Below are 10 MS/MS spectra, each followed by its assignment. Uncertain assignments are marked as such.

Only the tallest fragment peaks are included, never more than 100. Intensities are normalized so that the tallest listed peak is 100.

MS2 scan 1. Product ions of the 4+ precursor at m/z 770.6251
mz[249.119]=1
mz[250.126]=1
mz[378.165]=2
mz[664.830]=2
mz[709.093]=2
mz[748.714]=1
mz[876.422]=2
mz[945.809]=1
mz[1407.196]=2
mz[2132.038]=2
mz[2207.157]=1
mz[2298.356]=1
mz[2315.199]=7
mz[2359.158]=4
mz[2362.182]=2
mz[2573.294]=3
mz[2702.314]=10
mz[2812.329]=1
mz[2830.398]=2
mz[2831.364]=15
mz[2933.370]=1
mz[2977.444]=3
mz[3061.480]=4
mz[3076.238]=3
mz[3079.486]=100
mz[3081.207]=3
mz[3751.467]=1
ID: TFEEK[+86.0368]DIELHLESSSHQETLDHIQK [35%]
Marked peaks: 876.422: y15++ | 748.714: y19+++ | 2359.158: y20 | 2573.294: y21 | 2702.314: y22 | 2831.364: y23 | 249.119: b2 | 378.165: b3 | 664.830: b10++ | 2933.370: b24 | 1407.196: y23-H2O++ | 3079.486: prec

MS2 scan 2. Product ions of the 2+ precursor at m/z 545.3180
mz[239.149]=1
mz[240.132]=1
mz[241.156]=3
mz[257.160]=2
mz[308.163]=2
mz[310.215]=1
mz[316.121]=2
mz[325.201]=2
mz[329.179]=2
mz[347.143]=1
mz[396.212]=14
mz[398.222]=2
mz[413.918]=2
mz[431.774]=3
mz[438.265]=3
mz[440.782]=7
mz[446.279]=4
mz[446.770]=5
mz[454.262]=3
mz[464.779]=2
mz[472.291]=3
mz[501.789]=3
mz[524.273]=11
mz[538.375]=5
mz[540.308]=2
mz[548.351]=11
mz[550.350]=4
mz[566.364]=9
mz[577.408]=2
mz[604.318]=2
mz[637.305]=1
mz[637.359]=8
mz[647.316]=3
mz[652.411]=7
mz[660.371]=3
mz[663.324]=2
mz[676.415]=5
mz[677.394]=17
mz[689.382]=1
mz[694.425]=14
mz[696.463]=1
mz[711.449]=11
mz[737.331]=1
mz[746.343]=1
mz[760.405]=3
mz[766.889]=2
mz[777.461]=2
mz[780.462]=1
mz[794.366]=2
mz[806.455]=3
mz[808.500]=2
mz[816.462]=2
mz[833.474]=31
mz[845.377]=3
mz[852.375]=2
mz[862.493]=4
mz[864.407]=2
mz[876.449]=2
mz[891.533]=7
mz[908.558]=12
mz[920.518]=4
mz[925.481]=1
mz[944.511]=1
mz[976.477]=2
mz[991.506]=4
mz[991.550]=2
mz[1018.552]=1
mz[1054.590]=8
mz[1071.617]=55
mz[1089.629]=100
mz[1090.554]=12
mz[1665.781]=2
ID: QKPVLQK[+86.0368]Y [90%]
Backbone bonds with an ion: 5 of 7 | Organism: Mus musculus | Termini: one end was not made by the enzyme | Residues the ladder does not order: Q1-K2, P3-V4
Marked peaks: 396.212: y2 | 524.273: y3 | 637.359: y4 | 833.474: y6 | 257.160: b2 | 566.364: b5 | 694.425: b6 | 908.558: b7 | 239.149: b2-H2O | 240.132: b2-NH3 | 548.351: b5-H2O | 676.415: b6-H2O | 677.394: b6-NH3 | 891.533: b7-NH3 | 1089.629: prec | 310.215: int(PVL)

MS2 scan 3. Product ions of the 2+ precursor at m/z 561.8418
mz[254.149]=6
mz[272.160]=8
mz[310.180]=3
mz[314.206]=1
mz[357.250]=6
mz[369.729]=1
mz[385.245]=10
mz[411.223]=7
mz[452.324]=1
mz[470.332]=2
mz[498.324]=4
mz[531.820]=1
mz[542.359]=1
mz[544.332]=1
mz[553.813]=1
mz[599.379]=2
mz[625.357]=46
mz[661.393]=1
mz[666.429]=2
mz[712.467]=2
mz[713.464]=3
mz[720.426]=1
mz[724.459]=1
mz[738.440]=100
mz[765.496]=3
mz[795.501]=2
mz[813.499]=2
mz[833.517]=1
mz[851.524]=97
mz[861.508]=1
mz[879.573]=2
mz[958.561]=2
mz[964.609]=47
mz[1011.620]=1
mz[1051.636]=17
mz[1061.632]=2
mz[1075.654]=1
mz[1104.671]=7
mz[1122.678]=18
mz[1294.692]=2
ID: ASLLLK[+86.0368]TYK [90%]
Backbone bonds with an ion: 7 of 8 | Organism: Mus musculus | Residues the ladder does not order: Y8-K9
Marked peaks: 310.180: y2 | 411.223: y3 | 625.357: y4 | 738.440: y5 | 369.729: y5++ | 851.524: y6 | 964.609: y7 | 1051.636: y8 | 272.160: b3 | 385.245: b4 | 498.324: b5 | 712.467: b6 | 813.499: b7 | 720.426: y5-H2O | 833.517: y6-H2O | 254.149: b3-H2O | 795.501: b7-H2O | 958.561: b8-H2O | 357.250: a4 | 470.332: a5 | 1122.678: prec | 314.206: int(SLL) | 542.359: int(LLK[+86.0368]T)

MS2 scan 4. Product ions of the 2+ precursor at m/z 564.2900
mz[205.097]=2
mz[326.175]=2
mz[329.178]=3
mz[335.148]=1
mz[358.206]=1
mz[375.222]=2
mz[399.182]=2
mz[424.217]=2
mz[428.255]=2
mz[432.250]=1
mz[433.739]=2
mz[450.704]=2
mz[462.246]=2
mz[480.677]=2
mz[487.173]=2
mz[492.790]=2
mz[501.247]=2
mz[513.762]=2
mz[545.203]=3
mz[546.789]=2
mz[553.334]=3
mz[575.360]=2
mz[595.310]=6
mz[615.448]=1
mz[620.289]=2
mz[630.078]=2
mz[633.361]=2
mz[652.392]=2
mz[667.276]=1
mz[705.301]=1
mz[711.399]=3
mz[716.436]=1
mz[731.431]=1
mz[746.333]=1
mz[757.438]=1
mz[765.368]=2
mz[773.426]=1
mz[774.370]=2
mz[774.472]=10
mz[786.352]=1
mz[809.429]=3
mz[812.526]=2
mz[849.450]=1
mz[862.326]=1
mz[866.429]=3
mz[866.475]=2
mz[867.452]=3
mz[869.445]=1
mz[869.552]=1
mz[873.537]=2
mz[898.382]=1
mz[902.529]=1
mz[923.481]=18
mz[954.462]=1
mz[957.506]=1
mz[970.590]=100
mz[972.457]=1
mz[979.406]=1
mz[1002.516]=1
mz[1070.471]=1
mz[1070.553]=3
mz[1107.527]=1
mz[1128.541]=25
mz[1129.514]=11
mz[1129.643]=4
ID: GFGGK[+86.0368]YGIDK [90%]
Backbone bonds with an ion: 8 of 9 | Organism: Mus musculus | Residues the ladder does not order: D9-K10
Marked peaks: 375.222: y3 | 432.250: y4 | 595.310: y5 | 809.429: y6 | 866.475: y7 | 433.739: y7++ | 923.481: y8 | 462.246: y8++ | 1070.553: y9 | 205.097: b2 | 866.429: b8 | 849.450: y7-NH3

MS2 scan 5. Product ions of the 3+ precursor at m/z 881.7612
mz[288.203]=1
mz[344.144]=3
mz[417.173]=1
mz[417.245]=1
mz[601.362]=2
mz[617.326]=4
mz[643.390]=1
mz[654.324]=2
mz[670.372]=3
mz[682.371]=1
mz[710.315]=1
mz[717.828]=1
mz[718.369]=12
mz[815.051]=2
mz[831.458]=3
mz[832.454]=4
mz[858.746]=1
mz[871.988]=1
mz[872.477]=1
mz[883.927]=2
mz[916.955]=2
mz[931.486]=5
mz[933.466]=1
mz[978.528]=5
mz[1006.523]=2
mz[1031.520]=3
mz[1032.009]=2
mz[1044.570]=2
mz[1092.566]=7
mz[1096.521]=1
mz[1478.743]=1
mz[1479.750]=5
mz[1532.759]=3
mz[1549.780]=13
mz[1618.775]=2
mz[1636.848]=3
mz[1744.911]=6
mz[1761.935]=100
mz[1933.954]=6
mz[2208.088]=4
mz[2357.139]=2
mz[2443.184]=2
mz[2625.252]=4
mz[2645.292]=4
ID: AESFFQTK[+86.0368]ALDVSASDEEMARPK [40%]
Marked peaks: 717.828: y13++ | 1618.775: y15 | 916.955: y16++ | 1933.954: y17 | 1031.520: y18++ | 2443.184: y21 | 710.315: b6 | 1096.521: b9 | 417.173: b4-H2O

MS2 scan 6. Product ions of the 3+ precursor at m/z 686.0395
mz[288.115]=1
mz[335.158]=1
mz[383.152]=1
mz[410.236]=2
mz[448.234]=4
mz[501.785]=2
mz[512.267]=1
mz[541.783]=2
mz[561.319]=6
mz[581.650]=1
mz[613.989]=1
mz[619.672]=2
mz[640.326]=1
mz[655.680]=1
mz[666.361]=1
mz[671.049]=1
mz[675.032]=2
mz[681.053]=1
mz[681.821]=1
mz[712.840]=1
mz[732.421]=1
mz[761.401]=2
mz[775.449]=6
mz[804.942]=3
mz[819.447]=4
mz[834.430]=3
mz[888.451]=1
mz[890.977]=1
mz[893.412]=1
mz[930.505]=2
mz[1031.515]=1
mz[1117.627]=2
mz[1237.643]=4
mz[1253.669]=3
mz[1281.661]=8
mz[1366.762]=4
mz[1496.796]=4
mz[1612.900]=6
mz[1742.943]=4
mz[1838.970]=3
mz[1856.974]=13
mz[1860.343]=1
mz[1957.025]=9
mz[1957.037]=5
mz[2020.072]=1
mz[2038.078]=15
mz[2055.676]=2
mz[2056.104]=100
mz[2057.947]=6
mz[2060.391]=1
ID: VTNEFVHINNLK[+86.0368]LIC[+57.0215]R [40%]
Marked peaks: 448.234: y3 | 561.319: y4 | 775.449: y5 | 1366.762: y10 | 1612.900: y12 | 1957.037: y15 | 1281.661: b11 | 804.942: b13++ | 1838.970: y14-NH3 | 1253.669: a11 | 2056.104: prec

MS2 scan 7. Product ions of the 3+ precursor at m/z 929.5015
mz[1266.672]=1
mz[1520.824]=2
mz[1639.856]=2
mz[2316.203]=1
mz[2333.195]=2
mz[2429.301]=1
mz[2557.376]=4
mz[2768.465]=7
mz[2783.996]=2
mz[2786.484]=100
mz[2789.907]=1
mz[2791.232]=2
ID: QTKLLTQYILNLGK[+86.0368]YDQNYDIR [20%]; QTK[+86.0368]LLTQYILNLGKYDQNYDIR [10%]
The doubt is over which residue is modified.
Marked peaks for the first candidate: 2316.203: y18 | 2429.301: y19 | 2557.376: y20 | 2786.484: prec

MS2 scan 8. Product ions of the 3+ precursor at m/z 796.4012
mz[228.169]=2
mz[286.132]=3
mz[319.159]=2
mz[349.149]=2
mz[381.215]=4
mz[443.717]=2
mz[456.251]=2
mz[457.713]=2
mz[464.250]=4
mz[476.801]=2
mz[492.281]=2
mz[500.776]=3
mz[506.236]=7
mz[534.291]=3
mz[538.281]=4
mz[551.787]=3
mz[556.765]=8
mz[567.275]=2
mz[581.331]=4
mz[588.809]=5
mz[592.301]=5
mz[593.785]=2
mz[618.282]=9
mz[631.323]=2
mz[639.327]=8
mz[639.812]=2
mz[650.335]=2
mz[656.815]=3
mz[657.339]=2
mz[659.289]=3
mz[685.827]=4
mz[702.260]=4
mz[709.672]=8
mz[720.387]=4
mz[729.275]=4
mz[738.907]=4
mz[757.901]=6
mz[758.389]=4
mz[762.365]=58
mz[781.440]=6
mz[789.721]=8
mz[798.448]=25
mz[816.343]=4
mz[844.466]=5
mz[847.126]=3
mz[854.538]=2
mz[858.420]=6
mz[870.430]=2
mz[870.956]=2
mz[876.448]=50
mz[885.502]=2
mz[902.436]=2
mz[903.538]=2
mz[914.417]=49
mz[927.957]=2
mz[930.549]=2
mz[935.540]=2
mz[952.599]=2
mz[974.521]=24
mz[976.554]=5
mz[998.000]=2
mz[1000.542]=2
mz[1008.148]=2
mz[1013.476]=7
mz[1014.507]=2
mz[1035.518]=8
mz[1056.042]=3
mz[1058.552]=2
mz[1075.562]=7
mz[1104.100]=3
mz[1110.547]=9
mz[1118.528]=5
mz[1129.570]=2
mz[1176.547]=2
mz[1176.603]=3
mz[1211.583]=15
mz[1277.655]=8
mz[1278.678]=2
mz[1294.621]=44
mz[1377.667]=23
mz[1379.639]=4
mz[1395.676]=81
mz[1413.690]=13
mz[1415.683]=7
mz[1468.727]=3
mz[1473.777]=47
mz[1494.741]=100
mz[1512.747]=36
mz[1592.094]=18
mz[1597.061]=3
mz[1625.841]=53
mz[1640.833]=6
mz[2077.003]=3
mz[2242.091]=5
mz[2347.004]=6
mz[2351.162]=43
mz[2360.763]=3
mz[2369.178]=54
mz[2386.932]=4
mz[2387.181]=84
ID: GC[+57.0215]FHAEIVPVTTTVLNDK[+86.0368]GDK [90%]
Backbone bonds with an ion: 12 of 20 | Organism: Mus musculus | Residues the ladder does not order: G1-E6, I7-V8, G19-K21
Marked peaks: 319.159: y3 | 762.365: y6 | 974.521: y8 | 1075.562: y9 | 538.281: y9++ | 1176.603: y10 | 588.809: y10++ | 1277.655: y11 | 639.327: y11++ | 1473.777: y13 | 702.260: b6 | 914.417: b8 | 457.713: b8++ | 506.236: b9++ | 1110.547: b10 | 1211.583: b11 | 656.815: b12++ | 1413.690: b13 | 1512.747: b14 | 1625.841: b15 | 870.430: b16++ | 927.957: b17++ | 858.420: y7-NH3 | 1058.552: y9-NH3 | 1294.621: b12-H2O | 1395.676: b13-H2O | 1494.741: b14-H2O | 2387.181: prec

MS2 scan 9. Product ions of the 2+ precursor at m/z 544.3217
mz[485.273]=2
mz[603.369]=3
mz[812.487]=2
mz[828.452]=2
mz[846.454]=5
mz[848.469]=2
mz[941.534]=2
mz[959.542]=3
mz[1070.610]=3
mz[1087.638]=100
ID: KLQDK[+86.0368]IEK [40%]
Marked peaks: 603.369: y4 | 846.454: y6 | 959.542: y7 | 485.273: b4 | 812.487: b6 | 941.534: b7 | 828.452: y6-H2O | 1087.638: prec

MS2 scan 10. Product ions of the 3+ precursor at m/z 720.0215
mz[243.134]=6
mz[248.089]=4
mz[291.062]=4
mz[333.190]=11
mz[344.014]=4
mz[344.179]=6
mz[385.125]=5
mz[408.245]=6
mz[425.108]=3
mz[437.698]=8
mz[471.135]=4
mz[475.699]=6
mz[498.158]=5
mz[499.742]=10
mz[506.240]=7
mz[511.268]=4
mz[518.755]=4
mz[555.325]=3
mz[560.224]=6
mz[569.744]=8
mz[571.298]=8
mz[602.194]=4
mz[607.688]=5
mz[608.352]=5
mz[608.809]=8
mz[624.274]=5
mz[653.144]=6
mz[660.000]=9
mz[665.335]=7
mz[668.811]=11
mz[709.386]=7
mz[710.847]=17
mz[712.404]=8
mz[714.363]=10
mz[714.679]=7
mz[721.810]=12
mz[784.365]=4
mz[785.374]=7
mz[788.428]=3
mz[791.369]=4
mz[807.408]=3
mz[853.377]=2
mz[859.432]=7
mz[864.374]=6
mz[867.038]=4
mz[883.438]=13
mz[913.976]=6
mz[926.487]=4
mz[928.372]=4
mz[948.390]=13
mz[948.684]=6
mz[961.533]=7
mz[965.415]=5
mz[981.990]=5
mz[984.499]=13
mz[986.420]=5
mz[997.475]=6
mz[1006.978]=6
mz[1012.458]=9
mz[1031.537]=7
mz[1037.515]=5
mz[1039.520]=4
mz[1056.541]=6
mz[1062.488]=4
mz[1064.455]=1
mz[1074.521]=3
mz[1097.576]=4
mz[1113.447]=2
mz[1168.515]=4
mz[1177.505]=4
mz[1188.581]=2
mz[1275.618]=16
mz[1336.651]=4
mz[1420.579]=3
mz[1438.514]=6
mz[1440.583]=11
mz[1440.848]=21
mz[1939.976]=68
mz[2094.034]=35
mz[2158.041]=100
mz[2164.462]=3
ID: AM[+15.9949]DDGVK[+86.0368]ELLTVGQEHWK [30%]
Marked peaks: 333.190: y2 | 784.365: y6 | 883.438: y7 | 984.499: y8 | 1097.576: y9 | 1939.976: y16 | 948.390: b8 | 1275.618: b11 | 997.475: b17-H2O++ | 2158.041: prec

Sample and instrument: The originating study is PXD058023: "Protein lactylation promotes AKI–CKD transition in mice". The sample originates from Mus musculus. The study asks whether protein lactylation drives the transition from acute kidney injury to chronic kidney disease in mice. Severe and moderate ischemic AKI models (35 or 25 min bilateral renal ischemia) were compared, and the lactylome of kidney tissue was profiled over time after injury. The protein sample was treated with trypsin for digestion. The instrument in this experiment was timsTOF Pro. The peak lists were processed by MaxQuant, which moves fragments of known charge to their 1+ m/z.